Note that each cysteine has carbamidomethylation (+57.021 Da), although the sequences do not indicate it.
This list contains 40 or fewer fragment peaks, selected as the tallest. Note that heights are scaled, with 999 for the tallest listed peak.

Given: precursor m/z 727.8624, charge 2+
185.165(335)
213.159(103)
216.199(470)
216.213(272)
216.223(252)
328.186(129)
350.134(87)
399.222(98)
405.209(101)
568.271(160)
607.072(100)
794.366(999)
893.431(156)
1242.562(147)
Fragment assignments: 185.165 [a2] | 213.159 [b2] | 328.186 [b3] | 350.134 [internal DAY] | 399.222 [b4] | 405.209 [y5] | 568.271 [y6] | 794.366 [y8] | 893.431 [y9] | 1242.562 [y12]
Assignment: IVDAYVPEYGGSGK
Estimated probability: 0.99
Modified residues: none | Calculated mass: 1453.7089 Da | Precursor mass error: +0.9 ppm | Share of listed intensity explained: 68% | Bonds covered: 7 of 13 | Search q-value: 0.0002 | From protein: N-(5'-phosphoribosyl)anthranilate isomerase (trpF, B9L7P8) | Protein positions: 118-131 | Order not fixed by the main ion series: I1-V2, P7-E8, G10-K14

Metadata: Origin (species): Nautilia sp. PV-1. Recorded for this sample: strain: PV-1; material: cells; genome: NZ_CP026530. Peptides were produced with trypsin as the protease. Instrument: Q Exactive HF.